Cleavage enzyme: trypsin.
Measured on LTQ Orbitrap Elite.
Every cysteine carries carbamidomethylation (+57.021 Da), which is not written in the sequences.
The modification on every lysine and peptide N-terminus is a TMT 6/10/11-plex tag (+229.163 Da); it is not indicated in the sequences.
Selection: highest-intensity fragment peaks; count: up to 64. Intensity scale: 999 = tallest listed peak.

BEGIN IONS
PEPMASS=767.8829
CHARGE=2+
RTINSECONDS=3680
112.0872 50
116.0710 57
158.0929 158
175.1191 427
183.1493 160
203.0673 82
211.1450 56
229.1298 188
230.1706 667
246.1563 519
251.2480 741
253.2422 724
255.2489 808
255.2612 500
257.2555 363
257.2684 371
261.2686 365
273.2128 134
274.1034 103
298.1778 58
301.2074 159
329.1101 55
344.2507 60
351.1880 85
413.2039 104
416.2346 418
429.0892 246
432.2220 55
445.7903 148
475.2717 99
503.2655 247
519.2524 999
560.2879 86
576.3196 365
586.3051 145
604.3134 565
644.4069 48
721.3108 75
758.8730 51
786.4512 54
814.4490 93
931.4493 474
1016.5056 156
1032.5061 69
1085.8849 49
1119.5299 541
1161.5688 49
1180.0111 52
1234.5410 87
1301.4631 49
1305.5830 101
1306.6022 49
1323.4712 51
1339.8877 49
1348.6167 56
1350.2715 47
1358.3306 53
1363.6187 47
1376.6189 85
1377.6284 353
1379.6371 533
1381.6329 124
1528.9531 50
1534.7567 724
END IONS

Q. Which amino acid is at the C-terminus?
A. Arginine, symbol R.

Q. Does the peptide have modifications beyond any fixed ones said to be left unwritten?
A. No reportable modification.

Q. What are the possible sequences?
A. ADSTPISDSGEAR - 0.99

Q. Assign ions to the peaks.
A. 112.0872 [imm(R-NH3)], 158.0929 [y1-NH3], 175.1191 [y1], 229.1298 [y2-NH3], 230.1706 [intact tag], 246.1563 [y2], 273.2128 [a1], 274.1034 [SGE internal], 298.1778 [PIS internal], 301.2074 [b1], 413.2039 [PISD internal], 416.2346 [b2], 432.2220 [y4], 475.2717 [a3], 503.2655 [b3], 519.2524 [y5], 576.3196 [a4], 586.3051 [b4-H2O], 604.3134 [b4], 721.3108 [y7], 758.8730 [precursor-H2O 2+], 786.4512 [a6], 814.4490 [b6], 931.4493 [y9], 1016.5056 [b8], 1032.5061 [y10], 1119.5299 [y11], 1534.7567 [precursor]

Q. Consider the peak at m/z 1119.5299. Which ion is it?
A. m/z 1119.5299, ion y11, the last 11 residues (STPISDSGEAR), charge 1+.

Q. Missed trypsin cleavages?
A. Zero missed sites.

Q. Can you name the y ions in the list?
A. y1, y2, y4, y5, y7, y9, y10 and y11.

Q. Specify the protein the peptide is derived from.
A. ADP-ribosylation factor GTPase activating protein 3 (A0A3Q2FTC0), residues 367 to 379 (other genes whose proteins hold it: 1).